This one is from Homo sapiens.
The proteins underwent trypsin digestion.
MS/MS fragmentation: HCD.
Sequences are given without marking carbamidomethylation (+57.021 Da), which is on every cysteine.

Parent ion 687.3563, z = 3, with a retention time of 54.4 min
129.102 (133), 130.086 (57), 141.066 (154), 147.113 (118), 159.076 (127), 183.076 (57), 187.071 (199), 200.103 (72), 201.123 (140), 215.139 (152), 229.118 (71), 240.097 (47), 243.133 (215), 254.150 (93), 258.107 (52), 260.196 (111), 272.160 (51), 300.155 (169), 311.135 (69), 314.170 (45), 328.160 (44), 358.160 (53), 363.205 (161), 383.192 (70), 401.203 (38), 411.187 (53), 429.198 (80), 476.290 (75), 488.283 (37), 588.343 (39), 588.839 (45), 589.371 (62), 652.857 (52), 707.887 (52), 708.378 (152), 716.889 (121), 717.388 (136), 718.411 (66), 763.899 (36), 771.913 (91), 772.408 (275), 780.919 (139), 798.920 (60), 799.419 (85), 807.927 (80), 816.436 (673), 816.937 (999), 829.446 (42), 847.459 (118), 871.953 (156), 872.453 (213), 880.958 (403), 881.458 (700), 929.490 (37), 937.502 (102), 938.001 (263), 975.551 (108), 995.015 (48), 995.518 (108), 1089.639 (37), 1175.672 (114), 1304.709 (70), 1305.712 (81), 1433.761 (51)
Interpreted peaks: 147.113 (y1 +K); 260.196 (y2 +L); 589.371 (y5 +Q[Deamidated]LS); 718.411 (y6 +E); 847.459 (y7 +E); 975.551 (y8 +K); 488.283 (y8(2+)); 1175.672 (y10 +SL); 588.343 (y10(2+)); 1304.709 (y11 +E); 652.857 (y11(2+)); 716.889 (y12(2+) +Q); 780.919 (y13(2+) +Q); 816.436 (y14(2+) +A); 880.958 (y15(2+) +E); 937.502 (y16(2+) +L); 995.015 (y17(2+) +D); 187.071 (b2 +AD); 300.155 (b3 +L); 429.198 (b4 +E); 129.102 (y1-H2O); 130.086 (y1-NH3); 829.446 (y7-H2O); 707.887 (y12-H2O(2+)); 708.378 (y12-NH3(2+)); 771.913 (y13-H2O(2+)); 772.408 (y13-NH3(2+)); 807.927 (y14-NH3(2+)); 871.953 (y15-H2O(2+)); 872.453 (y15-NH3(2+)); 411.187 (b4-H2O); 159.076 (a2); 272.160 (a3); 200.103 (int. AQ); 717.388 (y12(2+) 13C); 816.937 (y14(2+) 13C); 881.458 (y15(2+) 13C); 995.518 (y17(2+) 13C); 1305.712 (y11 13C)
Top hit: ADLEAQQESLKEEQ[Deamidated]LSLK
ID confidence: strong
Also possible: -
PTMs: deamidation on Q14 | Chemical formula: C87H146N22O35 | Intensity explained: 75%